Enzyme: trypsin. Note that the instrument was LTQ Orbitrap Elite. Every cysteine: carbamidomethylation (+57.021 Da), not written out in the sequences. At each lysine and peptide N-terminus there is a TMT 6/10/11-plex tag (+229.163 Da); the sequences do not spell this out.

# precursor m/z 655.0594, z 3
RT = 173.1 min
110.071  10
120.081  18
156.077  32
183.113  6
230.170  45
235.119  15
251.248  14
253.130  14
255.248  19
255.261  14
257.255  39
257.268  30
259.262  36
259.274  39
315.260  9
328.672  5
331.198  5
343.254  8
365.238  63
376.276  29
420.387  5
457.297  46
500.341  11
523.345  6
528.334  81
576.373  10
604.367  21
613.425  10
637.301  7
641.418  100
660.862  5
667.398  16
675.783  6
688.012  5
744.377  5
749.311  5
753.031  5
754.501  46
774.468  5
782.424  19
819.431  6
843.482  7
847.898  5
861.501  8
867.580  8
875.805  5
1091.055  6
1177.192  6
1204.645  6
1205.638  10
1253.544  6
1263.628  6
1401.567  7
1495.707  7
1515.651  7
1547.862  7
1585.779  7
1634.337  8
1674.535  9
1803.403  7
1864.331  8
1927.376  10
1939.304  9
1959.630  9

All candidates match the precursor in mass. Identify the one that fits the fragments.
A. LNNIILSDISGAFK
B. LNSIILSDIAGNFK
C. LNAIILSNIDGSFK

C. Matched b and y ions by option: 4 for A, 4 for B and 10 for C.

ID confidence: 0.99
Annotation:
120.081  immonium F
230.170  whole tag
315.260  a1+
343.254  b1+
376.276  y1+
457.297  b2+
500.341  a3+
523.345  y2+
528.334  b3+
613.425  a4+
641.418  b4+
667.398  y4+
754.501  b5+
782.424  y5+
867.580  b6+